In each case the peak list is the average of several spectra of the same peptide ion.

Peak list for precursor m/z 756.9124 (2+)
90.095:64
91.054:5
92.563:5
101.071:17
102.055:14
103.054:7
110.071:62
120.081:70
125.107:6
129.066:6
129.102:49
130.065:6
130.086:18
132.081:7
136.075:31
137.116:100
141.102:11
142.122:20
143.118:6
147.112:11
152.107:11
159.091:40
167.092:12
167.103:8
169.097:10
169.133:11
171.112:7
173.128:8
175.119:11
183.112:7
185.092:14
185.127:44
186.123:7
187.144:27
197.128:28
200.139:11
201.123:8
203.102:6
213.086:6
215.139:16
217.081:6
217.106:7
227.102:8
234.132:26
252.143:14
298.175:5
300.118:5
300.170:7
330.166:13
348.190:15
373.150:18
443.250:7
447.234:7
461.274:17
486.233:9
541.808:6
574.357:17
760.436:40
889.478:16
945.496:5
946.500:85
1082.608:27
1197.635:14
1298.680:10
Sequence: LTTDK(+8)GEWLLYR(+10)
Match confidence: 0.99
Modifications: a heavy SILAC label on K5 and a heavy SILAC label on R12
Chemical formula: C57[13C]12H107N11[15N]6O20
Calculated mass: 1511.8103 Da
Matched intensity: 40%
Bond coverage: 10 of 11
Protein: Glycine--tRNA ligase beta subunit (glyS, P00961)
Residues whose order the peaks leave open: L1-T2
Fragment annotation: 102.055 [imm(E)] | 136.075 [imm(Y)] | 159.091 [imm(W)] | 185.127 [y1] | 187.144 [a2] | 197.128 [b2-H2O] | 215.139 [b2] | 298.175 [b3-H2O] | 348.190 [y2] | 373.150 [internal GEW] | 461.274 [y3] | 486.233 [internal GEWL] | 541.808 [y8++] | 574.357 [y4] | 760.436 [y5] | 889.478 [y6] | 946.500 [y7] | 1082.608 [y8] | 1197.635 [y9] | 1298.680 [y10]

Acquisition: Taxonomy: Escherichia coli. The data were collected using HCD fragmentation.